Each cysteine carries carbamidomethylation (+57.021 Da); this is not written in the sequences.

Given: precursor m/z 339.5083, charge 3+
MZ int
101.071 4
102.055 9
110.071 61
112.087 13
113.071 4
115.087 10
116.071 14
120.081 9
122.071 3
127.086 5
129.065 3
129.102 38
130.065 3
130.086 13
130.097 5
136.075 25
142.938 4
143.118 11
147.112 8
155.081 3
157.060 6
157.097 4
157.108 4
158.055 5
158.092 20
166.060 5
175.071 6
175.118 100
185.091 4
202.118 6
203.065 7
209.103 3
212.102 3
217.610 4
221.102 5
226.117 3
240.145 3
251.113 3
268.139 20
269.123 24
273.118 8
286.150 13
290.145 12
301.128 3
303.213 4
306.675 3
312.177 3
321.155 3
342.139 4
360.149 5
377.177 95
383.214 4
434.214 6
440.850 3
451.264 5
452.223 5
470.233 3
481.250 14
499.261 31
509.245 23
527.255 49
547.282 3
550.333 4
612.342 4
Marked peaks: y1 (175.118), y2 (290.145), y3 (377.177), y5 (547.282), b2 (286.150), b4 (470.233), b5 (527.255), y1-H2O (157.108), y1-NH3 (158.092), y2-NH3 (273.118), y3-NH3 (360.149), b2-H2O (268.139), b2-NH3 (269.123), b4-H2O (452.223), b5-H2O (509.245), a1 (102.055), a5 (499.261), internal PS-CO (157.097), internal SD-CO (175.071), internal PS (185.091), internal SD (203.065), immonium R-NH3 (112.087)
Proposed peptide: ERPSGISDR, probability 0.99
Mods: none
Theoretical neutral mass: 1015.5047 Da
Mass error: -1.6 ppm
Cleavages seen: 6 of 8
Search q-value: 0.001
Precursor neutral mass: 1015.503 Da
Cleavage: one end was not made by the enzyme

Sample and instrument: Organism(s): Rattus norvegicus. Recorded for this sample: method: nanoLC-MS/MS, data-dependent acquisition, label-free. Digestion was done with trypsin.